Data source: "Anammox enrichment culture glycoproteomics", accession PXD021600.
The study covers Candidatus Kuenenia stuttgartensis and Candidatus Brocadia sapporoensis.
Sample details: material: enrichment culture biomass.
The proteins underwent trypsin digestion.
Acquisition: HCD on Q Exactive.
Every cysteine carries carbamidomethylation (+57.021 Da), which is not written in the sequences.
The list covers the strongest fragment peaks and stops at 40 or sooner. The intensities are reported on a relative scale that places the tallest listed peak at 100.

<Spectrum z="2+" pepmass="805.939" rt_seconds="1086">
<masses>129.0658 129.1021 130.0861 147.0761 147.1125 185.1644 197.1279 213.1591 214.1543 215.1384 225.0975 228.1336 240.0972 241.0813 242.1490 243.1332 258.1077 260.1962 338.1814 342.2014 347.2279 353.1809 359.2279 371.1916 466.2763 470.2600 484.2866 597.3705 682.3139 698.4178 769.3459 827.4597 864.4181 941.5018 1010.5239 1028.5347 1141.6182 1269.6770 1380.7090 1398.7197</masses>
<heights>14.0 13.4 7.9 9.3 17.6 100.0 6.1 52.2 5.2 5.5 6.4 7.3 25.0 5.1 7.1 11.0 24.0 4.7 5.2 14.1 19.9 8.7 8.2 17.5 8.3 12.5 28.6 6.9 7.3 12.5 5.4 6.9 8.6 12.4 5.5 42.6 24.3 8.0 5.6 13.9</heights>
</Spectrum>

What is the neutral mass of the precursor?
1609.863 Da, the result of (m/z minus 1.00728) times 2.

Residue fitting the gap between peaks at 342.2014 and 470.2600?
The peaks are 128.0586 apart, matching glutamine (Q) with residue mass 128.0586.

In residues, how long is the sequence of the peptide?
It has 14 residues.

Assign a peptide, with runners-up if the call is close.
VIEQLSNETLHSLK
Conf.: near certain, 99%

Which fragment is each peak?
147.1125  y1
260.1962  y2
347.2279  y3
484.2866  y4
597.3705  y5
698.4178  y6
827.4597  y7
941.5018  y8
1028.5347  y9
1141.6182  y10
1269.6770  y11
1398.7197  y12
213.1591  b2
342.2014  b3
470.2600  b4
129.1021  y1-H2O
130.0861  y1-NH3
466.2763  y4-H2O
1010.5239  y9-H2O
1380.7090  y12-H2O
185.1644  a2
197.1279  int(TL-H2O)
214.1543  int(QL-CO)
215.1384  int(TL)
225.0975  int(HS)
240.0972  int(EQ-H2O)
242.1490  int(QL)
243.1332  int(IE)
258.1077  int(EQ)
338.1814  int(LHS)
353.1809  int(IEQ-H2O)
371.1916  int(IEQ)